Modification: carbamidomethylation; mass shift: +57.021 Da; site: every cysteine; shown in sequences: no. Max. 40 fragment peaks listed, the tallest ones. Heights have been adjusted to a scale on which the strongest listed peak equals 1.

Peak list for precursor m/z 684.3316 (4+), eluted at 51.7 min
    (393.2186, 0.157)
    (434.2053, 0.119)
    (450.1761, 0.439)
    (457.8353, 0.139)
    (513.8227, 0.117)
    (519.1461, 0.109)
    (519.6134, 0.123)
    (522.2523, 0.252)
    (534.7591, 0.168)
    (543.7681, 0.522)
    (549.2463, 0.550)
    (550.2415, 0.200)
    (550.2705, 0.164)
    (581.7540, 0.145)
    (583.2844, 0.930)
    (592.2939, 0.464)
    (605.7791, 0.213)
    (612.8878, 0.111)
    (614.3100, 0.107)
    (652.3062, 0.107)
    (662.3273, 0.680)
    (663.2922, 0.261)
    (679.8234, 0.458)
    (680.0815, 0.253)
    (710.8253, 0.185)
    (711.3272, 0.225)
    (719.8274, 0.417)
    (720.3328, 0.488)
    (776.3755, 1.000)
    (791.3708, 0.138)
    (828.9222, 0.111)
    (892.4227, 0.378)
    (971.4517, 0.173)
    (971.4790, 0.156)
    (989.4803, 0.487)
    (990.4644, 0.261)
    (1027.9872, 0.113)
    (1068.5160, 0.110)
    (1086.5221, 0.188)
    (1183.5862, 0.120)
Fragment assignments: 776.38 (b13^2+), 583.28 (y10-18^2+), 662.33 (y5), 549.25 (y4), 543.77 (y9^2+), 720.33 (b12^2+ iso1), 989.48 (y8), 592.29 (y10^2+), 679.82 (precursor-18^4+), 450.18 (y3), 719.83 (b12^2+), 892.42 (y7), 663.29 (b11^2+), 680.08 (precursor-17^4+), 711.33 (b12-17^2+), 1086.52 (y9), 710.83 (b12-18^2+), 971.45 (y8-18), 534.76 (y9-18^2+), 550.27 (b14^3+), 791.37 (y6), 1183.59 (y10), 1027.99 (b18-18^2+), 1068.52 (y9-18)
First choice: LYGDQCHHNLSLLPPPTELVCN[+0.9840]R, probability 90%
Monoisotopic mass: 2733.3003 Da; Error: -1.1 ppm; Matched intensity: 79%; Bond coverage: 10 of 22; Protein: Glucagon receptor (GCGR, P47871); Location: 38-60; Organism: Homo sapiens; Measured neutral mass: 2733.297 Da; Stretches of unproven order: L1-S11, C21-R23

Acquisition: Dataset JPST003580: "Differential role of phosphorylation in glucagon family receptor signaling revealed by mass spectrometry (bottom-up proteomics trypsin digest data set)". Origin (species): Homo sapiens. Recorded for this sample: strain: FreeStyle 293-F; material: cells; treatment: glucagon (1-29); dose: 1 µM; time: 10 min. Proteins were proteolysed with trypsin.